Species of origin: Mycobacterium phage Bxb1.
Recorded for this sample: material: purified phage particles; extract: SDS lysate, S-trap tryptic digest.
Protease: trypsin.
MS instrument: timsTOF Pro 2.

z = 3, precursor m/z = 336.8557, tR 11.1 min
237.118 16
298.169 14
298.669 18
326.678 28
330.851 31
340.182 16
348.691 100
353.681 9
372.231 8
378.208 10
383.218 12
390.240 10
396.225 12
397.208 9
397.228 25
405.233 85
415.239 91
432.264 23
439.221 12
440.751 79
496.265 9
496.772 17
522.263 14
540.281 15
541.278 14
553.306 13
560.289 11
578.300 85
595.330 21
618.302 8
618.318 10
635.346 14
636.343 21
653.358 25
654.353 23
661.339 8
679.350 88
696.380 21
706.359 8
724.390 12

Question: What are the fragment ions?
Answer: 348.691 = y5^2; 415.239 = y3-NH3; 679.350 = y5-NH3; 405.233 = y6^2; 578.300 = y4-NH3; 440.751 = y7^2; 330.851 = precursor-H2O^3; 432.264 = y3; 696.380 = y5; 595.330 = y4; 340.182 = y5-NH3^2; 298.169 = y4^2; 522.263 = internal TYTR; 396.225 = b4-H2O; 397.208 = b4-NH3

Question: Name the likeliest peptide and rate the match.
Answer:
  QALTYTRR - confident, 99%